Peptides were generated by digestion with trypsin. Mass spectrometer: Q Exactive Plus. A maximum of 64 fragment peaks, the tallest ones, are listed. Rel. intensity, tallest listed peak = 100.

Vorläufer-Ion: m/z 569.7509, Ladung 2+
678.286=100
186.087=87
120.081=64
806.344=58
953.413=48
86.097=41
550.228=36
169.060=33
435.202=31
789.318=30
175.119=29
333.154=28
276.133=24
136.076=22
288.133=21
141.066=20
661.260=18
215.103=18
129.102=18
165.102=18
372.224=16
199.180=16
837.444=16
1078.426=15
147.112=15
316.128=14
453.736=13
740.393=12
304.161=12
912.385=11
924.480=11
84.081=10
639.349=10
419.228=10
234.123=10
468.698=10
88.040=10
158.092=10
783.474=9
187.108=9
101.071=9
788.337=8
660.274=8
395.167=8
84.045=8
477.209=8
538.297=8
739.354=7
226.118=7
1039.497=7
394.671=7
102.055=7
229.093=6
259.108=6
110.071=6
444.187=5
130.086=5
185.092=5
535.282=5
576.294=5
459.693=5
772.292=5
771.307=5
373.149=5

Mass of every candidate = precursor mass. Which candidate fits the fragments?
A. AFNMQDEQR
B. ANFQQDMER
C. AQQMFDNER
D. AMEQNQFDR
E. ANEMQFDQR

The peptide is ANFQQDMER (B). Ion types: b and y; matched: 3 for A, 10 for B, 2 for C, 1 for D and 4 for E.

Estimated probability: 0.99
Marked peaks:
mz,ion
678.286,y5
186.087,b2
120.081,immonium F
806.344,y6
953.413,y7
550.228,y4
169.060,b2-NH3
435.202,y3
789.318,y6-NH3
175.119,y1
333.154,b3
276.133,int FQ
661.260,y5-NH3
316.128,b3-NH3
304.161,y2
468.698,y7-NH3²⁺
88.040,immonium D
158.092,a2
101.071,immonium Q
788.337,y6-H2O
660.274,y5-H2O
84.045,immonium E-H2O
477.209,y7²⁺
394.671,y6-H2O²⁺
102.055,immonium E
444.187,b4-NH3